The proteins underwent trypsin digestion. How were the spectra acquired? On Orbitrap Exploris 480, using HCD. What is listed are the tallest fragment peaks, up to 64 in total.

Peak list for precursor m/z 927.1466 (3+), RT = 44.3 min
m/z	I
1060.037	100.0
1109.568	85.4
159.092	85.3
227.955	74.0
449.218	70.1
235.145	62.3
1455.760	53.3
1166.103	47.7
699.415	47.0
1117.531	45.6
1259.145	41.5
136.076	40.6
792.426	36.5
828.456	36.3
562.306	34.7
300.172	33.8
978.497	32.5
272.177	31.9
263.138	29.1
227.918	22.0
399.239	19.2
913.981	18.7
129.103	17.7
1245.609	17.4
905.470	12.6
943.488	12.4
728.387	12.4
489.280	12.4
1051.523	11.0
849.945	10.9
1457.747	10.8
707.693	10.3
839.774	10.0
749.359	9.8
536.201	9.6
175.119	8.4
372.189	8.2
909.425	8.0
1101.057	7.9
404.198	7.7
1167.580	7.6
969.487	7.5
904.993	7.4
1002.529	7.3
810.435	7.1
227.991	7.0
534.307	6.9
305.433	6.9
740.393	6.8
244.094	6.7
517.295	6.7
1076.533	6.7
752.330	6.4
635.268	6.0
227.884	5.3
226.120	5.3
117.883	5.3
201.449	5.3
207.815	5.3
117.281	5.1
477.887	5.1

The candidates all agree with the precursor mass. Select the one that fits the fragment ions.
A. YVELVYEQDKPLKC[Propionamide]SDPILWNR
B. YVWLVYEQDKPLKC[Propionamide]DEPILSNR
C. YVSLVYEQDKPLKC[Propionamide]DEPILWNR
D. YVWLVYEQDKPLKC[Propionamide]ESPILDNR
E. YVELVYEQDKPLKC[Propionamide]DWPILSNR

YVWLVYEQDKPLKC[Propionamide]DEPILSNR, listed as B. b and y ions matched: 3 for A, 20 for B, 5 for C, 17 for D and 5 for E.

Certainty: highly likely, 90%
Ions assigned: {"y1": 175.12, "y4": 489.28, "y6": 699.42, "y7": 828.46, "y8": 943.49, "y9": 1117.53, "y10": 1245.61, "y12": 1455.76, "y12++": 728.39, "y13++": 792.43, "y14++": 849.95, "y15++": 913.98, "y16++": 978.50, "y17++": 1060.04, "y18++": 1109.57, "y19++": 1166.10, "y20++": 1259.15, "b2": 263.14, "b3": 449.22, "b4": 562.31, "y15-NH3++": 905.47, "y16-H2O++": 969.49, "y17-NH3++": 1051.52, "y18-NH3++": 1101.06, "a2": 235.15, "a4": 534.31, "internal-QD": 244.09, "internal-WL-CO": 272.18, "internal-WL": 300.17, "internal-QDK": 372.19, "internal-VWL": 399.24, "internal-YEQD": 536.20, "immonium Y": 136.08, "immonium W": 159.09}